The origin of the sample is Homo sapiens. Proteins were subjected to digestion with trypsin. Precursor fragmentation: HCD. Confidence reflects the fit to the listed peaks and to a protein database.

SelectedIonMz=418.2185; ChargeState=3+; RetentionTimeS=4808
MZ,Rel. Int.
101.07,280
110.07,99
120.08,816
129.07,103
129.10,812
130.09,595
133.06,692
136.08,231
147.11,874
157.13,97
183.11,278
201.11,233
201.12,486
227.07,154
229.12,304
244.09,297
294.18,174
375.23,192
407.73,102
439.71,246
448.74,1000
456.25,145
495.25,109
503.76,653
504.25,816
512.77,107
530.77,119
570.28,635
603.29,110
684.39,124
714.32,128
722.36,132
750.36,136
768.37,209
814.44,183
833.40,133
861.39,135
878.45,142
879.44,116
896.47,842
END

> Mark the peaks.
y7 2+ at 448.74; y1 at 147.11; y7 at 896.47; Imm-F at 120.08; y8-NH3 2+ at 504.25; y1-H2O at 129.10; y8-H2O 2+ at 503.76; y9 2+ at 570.28; y1-NH3 at 130.09; a2 at 201.12; b2 at 229.12; int. DQ at 244.09; Imm-Q at 101.07; y2 at 294.18; y7-H2O at 878.45; int. PDRFSF at 750.36; y5 at 684.39; y7-NH3 at 879.44; y8 2+ at 512.77

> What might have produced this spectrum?
1. LDQPDRFSFK 99%

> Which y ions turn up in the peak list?
y1, y2, y5, y7, y8 and y9.

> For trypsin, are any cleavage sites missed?
The number of missed sites is 1: after R6.

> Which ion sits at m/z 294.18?
The ion y2 accounts for m/z 294.18: the last 2 residues (FK), charge 1+.

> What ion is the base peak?
m/z 448.74: y7 2+, the last 7 residues (PDRFSFK), charge 2+.